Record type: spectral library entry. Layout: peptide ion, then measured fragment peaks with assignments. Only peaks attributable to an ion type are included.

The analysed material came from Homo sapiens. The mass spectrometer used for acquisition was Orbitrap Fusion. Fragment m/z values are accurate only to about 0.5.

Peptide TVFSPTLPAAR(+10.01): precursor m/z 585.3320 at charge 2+
970.4 / 370 (y9 isotope)
969.5 / 627 (y9)
951.5 / 48 (y9-H2O)
823.4 / 154 (y8 isotope)
822.4 / 348 (y8)
736.5 / 256 (y7 isotope)
735.4 / 621 (y7)
717.4 / 48 (y7-H2O)
638.4 / 159 (y6)
537.3 / 128 (y5)
425.2 / 50 (y4 isotope)
424.3 / 323 (y4)
406.2 / 119 (y4-H2O)
368.3 / 285 (y7++)
348.1 / 47 (b3)
256.1 / 83 (y2)
201.1 / 420 (b2)
185.1 / 225 (y1)
173.1 / 999 (a2)
120.1 / 277 (imm(F))
Posterior probability: 99%